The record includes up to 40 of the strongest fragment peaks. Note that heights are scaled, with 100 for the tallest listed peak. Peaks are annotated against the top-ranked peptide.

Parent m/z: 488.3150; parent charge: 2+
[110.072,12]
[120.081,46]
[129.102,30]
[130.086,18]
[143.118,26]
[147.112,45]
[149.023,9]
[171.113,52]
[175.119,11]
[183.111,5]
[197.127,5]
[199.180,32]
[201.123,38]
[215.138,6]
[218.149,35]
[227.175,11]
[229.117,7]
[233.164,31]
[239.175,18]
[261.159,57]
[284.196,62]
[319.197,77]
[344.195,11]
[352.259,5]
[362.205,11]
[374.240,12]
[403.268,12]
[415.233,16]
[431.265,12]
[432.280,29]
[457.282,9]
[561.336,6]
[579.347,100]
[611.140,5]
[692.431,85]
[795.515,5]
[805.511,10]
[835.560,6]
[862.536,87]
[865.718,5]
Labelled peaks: 147.112 y1 | 218.149 y2 | 319.197 y3 | 432.280 y4 | 579.347 y5 | 692.431 y6 | 805.511 y7 | 862.536 y8 | 171.113 b2 | 284.196 b3 | 129.102 y1-H2O | 130.086 y1-NH3 | 201.123 y2-NH3 | 561.336 y5-H2O | 143.118 a2 | 197.127 int LT-H2O | 199.180 int II-CO | 215.138 int LT | 227.175 int II | 233.164 int IF-CO | 261.159 int IF | 344.195 int FLT-H2O | 362.205 int FLT | 374.240 int IIF | 431.265 int GIIF | 120.081 F immonium
Candidate: IGIIFLTAK
Match probability: 0.99
Close rivals: none
Modified residues: none
Theoretical neutral mass: 974.6165 Da
Mass error: -1.0 ppm
Explained intensity: 88%
Backbone bonds with an ion: 8 of 8
Observed mass: 974.615 Da
Stretches of unproven order: none

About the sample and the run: Digested with trypsin. These spectra were measured on Q Exactive. Where isotope peaks gave a fragment's charge, it was converted to its singly charged m/z.